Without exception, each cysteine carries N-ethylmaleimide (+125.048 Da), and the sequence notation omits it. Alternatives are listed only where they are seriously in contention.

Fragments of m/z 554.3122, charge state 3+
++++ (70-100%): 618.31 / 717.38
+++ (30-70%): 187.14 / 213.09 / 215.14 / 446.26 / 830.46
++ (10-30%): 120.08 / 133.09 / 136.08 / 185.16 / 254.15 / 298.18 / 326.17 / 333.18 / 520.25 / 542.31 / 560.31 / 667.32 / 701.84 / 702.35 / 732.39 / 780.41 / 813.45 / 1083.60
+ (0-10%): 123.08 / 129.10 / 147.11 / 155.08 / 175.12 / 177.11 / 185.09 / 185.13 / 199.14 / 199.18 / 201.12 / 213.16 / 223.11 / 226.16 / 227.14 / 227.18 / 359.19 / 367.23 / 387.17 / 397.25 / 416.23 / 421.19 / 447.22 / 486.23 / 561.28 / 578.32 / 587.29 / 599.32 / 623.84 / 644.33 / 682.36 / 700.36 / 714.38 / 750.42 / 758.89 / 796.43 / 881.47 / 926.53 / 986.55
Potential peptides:
#1 TLLSYPGVLVGDIGEK (near certain)
Elemental formula: C76H125N17O24
Mass error: +3.9 ppm
Bond coverage: 12 of 15
Ion assignments: 129.10 = y1-H2O; 136.08 = imm. Y; 147.11 = y1; 155.08 = PG internal; 185.16 = VL-CO internal; 187.14 = a2; 199.18 = LL-CO internal; 201.12 = LS internal; 213.16 = VL internal; 215.14 = b2; 227.18 = LL internal; 254.15 = PGV internal; 333.18 = y3; 359.19 = y7++; 367.23 = PGVL internal; 397.25 = b4-H2O; 446.26 = y4; 542.31 = y11++; 560.31 = b5-H2O; 561.28 = y5; 578.32 = b5; 618.31 = y6; 623.84 = y12++; 714.38 = b7-H2O; 717.38 = y7; 732.39 = b7; 813.45 = b8-H2O; 830.46 = y8; 926.53 = b9-H2O; 986.55 = y10; 1083.60 = y11

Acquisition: The origin of the sample is Drosophila melanogaster. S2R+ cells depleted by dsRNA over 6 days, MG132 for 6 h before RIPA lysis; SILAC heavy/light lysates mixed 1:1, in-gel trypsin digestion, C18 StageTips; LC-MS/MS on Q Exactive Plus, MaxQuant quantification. Sample details: strain: S2R+; material: cells; silac mix: Hakai knockdown (heavy) vs lacZ control knockdown (light), forward. Protein cleavage by trypsin. These are HCD spectra acquired on Q Exactive Plus.